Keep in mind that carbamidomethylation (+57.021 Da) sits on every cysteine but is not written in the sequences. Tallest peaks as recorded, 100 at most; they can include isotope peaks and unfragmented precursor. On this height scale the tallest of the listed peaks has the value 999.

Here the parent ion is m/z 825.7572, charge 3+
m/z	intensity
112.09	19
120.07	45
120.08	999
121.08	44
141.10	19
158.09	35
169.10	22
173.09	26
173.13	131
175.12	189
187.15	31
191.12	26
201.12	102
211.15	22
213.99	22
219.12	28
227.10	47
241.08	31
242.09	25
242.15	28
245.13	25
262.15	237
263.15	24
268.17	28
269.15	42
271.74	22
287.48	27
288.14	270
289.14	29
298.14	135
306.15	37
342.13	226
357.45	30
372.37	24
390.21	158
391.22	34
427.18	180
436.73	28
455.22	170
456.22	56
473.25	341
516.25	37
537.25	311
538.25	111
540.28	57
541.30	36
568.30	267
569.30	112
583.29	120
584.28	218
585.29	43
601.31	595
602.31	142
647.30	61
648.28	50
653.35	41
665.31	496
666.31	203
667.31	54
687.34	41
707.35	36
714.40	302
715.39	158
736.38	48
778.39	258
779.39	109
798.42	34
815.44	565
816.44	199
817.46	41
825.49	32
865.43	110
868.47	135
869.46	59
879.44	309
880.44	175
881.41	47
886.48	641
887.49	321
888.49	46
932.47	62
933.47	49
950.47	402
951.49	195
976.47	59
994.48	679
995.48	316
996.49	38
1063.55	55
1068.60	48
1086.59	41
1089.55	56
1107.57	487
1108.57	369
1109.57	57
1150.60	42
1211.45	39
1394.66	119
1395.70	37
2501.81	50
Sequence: LPEDLPAEELFASIATIQM[+15.9949]QSR, confident
Chemical formula: C108H175N27O37S
Theoretical neutral mass: 2474.2363 Da
Cleavages seen: 17 of 21
Protein match: TBC1 domain family member 14 (TBC1D14, Q9P2M4)
Protein positions: 645-666
Fragment ions: y1 at 175.12, y2 at 262.15, y3 at 390.21, y4 at 537.25, y5 at 665.31, y6 at 778.39, y7 at 879.44, y8 at 950.47, y9 at 1063.55, y10 at 1150.60, b2 at 211.15, b4 at 455.22, b5 at 568.30, b7 at 736.38, b8 at 865.43, b9 at 994.48, b10 at 1107.57, y1-NH3 at 158.09, y2-NH3 at 245.13, y4-CH4SO at 473.25, y5-CH4SO at 601.31, y5-H2O at 647.30, y5-NH3 at 648.28, y6-CH4SO at 714.40, y7-CH4SO at 815.44, y8-CH4SO at 886.48, y8-H2O at 932.47, y10-CH4SO at 1086.59, b9-H2O at 976.47, b10-H2O at 1089.55, b13-H2O at 1394.66, int. PA-CO at 141.10, int. PA at 169.10, int. AT at 173.09, int. SI-CO at 173.13, int. FA-CO at 191.12, int. SI at 201.12, int. FA at 219.12, int. PE at 227.10, int. IQ at 242.15, int. FAS-H2O at 288.14, int. PAE at 298.14, int. FAS at 306.15, int. PED at 342.13, int. PAEE at 427.18, int. PAEELF at 687.34, imm R-NH3 at 112.09, imm F at 120.08, imm F isotope at 121.08, int. FAS-H2O isotope at 289.14, y3 isotope at 391.22, b4 isotope at 456.22, y4 isotope at 538.25, b5 isotope at 569.30, y5-CH4SO isotope at 602.31, y5 isotope at 666.31, y5 2nd isotope at 667.31, y6-CH4SO isotope at 715.39, y6 isotope at 779.39, y7-CH4SO isotope at 816.44, y7 isotope at 880.44, y8-CH4SO isotope at 887.49, y8-CH4SO 2nd isotope at 888.49, y8-H2O isotope at 933.47, b9 isotope at 995.48, b9 2nd isotope at 996.49, b10 isotope at 1108.57, b10 2nd isotope at 1109.57

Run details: This one is from Homo sapiens. Proteins were cut into peptides with trypsin. Fragmentation was carried out by HCD.